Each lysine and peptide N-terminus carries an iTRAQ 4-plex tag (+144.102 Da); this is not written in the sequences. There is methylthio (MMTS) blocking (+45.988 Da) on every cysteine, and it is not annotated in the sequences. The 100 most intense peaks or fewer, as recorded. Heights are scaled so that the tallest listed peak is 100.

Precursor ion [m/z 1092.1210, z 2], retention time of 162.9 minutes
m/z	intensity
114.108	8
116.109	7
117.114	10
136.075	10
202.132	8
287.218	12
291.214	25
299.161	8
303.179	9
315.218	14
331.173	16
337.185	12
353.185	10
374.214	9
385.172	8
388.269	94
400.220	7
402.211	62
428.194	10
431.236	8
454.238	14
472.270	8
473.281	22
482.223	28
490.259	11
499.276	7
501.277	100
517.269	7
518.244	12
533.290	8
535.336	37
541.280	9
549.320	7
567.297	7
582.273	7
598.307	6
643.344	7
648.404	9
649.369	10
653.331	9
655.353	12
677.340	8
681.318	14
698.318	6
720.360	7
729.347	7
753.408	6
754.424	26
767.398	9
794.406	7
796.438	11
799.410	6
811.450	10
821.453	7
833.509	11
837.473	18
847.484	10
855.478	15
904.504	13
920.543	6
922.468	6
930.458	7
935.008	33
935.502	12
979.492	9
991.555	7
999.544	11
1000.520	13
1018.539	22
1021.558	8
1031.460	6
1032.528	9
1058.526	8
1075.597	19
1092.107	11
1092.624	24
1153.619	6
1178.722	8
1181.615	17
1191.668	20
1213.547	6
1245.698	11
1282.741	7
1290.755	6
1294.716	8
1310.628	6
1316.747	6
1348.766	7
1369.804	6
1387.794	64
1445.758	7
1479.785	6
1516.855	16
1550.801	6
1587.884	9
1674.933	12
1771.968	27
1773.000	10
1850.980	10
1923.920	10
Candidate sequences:
  GLPPSAEPVVATVSALEFVR	99%
Modifications: only the fixed ones
Chemical formula: C97[13C]3H163N24[15N]O29
Calculated monoisotopic mass: 2182.2120 Da
Intensity explained: 27%
Protein: Heavy metal-binding domain-containing protein (DN052_15685, A0A2W1K0G3)
Species: Acidithiobacillus ferrooxidans
Observed mass: 2182.227 Da
Order not shown by the fragments: V10-A11, S14-R20
Peak assignments: 821.453: y7, 920.543: y8, 1021.558: y9, 1191.668: y11, 1290.755: y12, 1387.794: y13, 1516.855: y14, 1587.884: y15, 1674.933: y16, 1771.968: y17, 935.008: y18++, 991.555: y19++, 202.132: b1, 315.218: b2, 796.438: b7, 1075.597: y10-NH3, 1369.804: y13-H2O, 1850.980: y18-H2O, 649.369: b6-H2O, 1245.698: b12-H2O, 287.218: a2, 353.185: PPSA internal, 385.172: PSAE internal, 114.108: tag reporter, 116.109: tag reporter, 117.114: tag reporter, 935.502: y18++ isotope
Further peaks fit a co-eluting peptide: GEAVPGVTYYIQGAYDEAGLGNANALFPK, 3+, precursor 1091.90. Ions: 331.173: b2, 388.269: y2, 402.211: b3, 535.336: y3, 655.353: b6, 754.424: b7, 833.509: y6, 855.478: b8, 1018.539: b9, 1316.747: y12, 1550.801: b14

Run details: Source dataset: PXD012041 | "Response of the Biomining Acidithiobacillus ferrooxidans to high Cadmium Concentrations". The sample originates from Acidithiobacillus ferrooxidans ATCC 53993. The study asks how the biomining acidophile Acidithiobacillus ferrooxidans ATCC 53993 copes with high cadmium concentrations. Cells grown without cadmium, cells adapted to 100 mM CdSO4 and cells given a 60 min shock in 75 mM CdSO4 were compared by iTRAQ 4-plex quantitative proteomics. The three labelled samples were pooled into one mix, which was injected three times as technical replicates. Recorded for this sample: strain: ATCC 53993; material: cells; itraq mix: control (114), adapted to 100 mM CdSO4 (115), 60 min shock in 75 mM CdSO4 (116). Protease: trypsin. The mass spectrometer was TripleTOF 5600.